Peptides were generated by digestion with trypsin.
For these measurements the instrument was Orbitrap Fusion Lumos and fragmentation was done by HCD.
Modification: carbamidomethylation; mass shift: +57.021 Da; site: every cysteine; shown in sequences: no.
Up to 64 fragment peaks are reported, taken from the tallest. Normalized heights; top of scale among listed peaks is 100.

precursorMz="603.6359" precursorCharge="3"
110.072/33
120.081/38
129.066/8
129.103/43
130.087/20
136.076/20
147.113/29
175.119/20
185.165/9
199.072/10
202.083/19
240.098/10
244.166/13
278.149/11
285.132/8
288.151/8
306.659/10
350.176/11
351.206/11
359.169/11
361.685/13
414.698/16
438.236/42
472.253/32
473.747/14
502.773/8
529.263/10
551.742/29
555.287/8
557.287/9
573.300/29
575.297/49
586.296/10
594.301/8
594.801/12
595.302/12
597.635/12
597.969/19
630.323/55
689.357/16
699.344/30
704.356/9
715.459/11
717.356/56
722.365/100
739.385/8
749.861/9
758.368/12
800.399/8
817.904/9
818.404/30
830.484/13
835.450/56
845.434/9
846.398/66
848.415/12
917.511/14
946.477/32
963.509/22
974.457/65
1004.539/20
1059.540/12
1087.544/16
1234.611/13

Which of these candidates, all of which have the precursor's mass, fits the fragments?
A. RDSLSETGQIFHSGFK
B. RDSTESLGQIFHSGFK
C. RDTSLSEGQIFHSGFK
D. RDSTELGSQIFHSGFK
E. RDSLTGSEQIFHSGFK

E
Ion matches (b and y): 16 for A, 15 for B, 15 for C, 15 for D and 19 for E.

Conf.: very strong
Peak identities: y1 147.11; y3 351.21; y4 438.24; y5 575.30; y5^2+ 288.15; y6 722.37; y6^2+ 361.69; y7 835.45; y8 963.51; b3 359.17; b4 472.25; b5 573.30; b6 630.32; b7 717.36; b8 846.40; b9 974.46; b10 1087.54; b11 1234.61; b14^2+ 758.37; y1-18 129.10; y1-17 130.09; y5-18 557.29; y6-18 704.36; y8-17 946.48; y8-17^2+ 473.75; y15-18^2+ 817.90; b5-18 555.29; b5-18^2+ 278.15; b6-18^2+ 306.66; b7-18 699.34; b7-18^2+ 350.18; b8-18^2+ 414.70; a7 689.36; a8 818.40; a10 1059.54; prec-18^3+ 597.64; imm. H 110.07; imm. F 120.08; prec-18^3+ isotope 597.97